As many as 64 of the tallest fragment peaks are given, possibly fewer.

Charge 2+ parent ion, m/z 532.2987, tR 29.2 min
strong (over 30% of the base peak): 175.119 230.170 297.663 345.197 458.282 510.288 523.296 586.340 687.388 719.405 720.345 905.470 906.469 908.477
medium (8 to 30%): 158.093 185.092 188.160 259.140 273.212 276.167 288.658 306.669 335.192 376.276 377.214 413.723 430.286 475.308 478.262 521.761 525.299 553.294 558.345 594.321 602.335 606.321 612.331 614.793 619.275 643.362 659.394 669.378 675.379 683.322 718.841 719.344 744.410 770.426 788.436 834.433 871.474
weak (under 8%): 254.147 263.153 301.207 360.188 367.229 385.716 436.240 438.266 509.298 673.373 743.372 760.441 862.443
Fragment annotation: 158.093 is y1-NH3, 175.119 is y1, 230.170 is whole tag, 259.140 is y2-NH3, 276.167 is y2, 345.197 is b1, 360.188 is y3-NH3, 377.214 is y3, 430.286 is a2, 458.282 is b2, 478.262 is y4, 523.296 is parent-H2O++, 558.345 is a3, 586.340 is b3, 606.321 is y5, 659.394 is a4, 669.378 is b4-H2O, 687.388 is b4, 719.405 is y6, 760.441 is a5, 770.426 is b5-H2O, 788.436 is b5, 871.474 is b6-H2O
Shortlist:
1. (+229.16)-DLQTTTR, 99%
Elemental formula: C41[13C]4H79N12[15N]O16; Precursor error: -4.1 ppm; Explained intensity: 50%; Bonds covered: 6 of 6; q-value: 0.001; Protein match: Sodium chloride cotransporter 69, isoform E (Ncc69, M9PI37); Protein's organism: Drosophila melanogaster; Stretches of unproven order: none

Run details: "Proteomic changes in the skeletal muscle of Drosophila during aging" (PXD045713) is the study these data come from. The sample material stems from Drosophila melanogaster. Conditions of this sample: run type: fraction series; strain: w1118; material: thorax (skeletal muscle), male; mixed conditions: age 1 week and 8 weeks; fraction: 7. Protein digestion was performed with trypsin. Recorded with HCD fragmentation (instrument: Orbitrap Fusion).